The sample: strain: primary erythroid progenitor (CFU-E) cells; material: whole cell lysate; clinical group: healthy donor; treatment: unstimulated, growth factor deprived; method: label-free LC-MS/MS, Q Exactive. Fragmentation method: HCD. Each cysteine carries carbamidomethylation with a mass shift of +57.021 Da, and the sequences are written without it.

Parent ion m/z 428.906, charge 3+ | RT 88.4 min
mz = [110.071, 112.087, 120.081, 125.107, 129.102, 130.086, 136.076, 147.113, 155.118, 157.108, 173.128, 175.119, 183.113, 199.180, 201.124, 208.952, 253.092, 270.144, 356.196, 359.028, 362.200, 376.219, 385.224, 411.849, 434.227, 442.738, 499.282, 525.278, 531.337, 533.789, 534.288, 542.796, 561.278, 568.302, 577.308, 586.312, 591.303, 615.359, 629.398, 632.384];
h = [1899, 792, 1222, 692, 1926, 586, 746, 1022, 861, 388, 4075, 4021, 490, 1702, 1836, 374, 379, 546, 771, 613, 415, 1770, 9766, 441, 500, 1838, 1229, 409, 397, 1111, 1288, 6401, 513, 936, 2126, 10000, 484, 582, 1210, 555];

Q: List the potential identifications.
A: LSSLDHTSIRR
Conf.: 99%

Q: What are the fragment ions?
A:
- 110.071: imm. H
- 112.087: imm. R-NH3
- 157.108: y1-H2O
- 173.128: a2
- 175.119: y1
- 183.113: b2-H2O
- 201.124: b2
- 253.092: internal DH
- 270.144: b3-H2O
- 362.200: y9^3
- 376.219: y6-H2O^2
- 385.224: y6^2
- 434.227: y7-NH3^2
- 442.738: y7^2
- 499.282: y8^2
- 531.337: y4
- 533.789: y9-H2O^2
- 534.288: y9-NH3^2
- 542.796: y9^2
- 577.308: y10-H2O^2
- 586.312: y10^2
- 615.359: y5-NH3
- 632.384: y5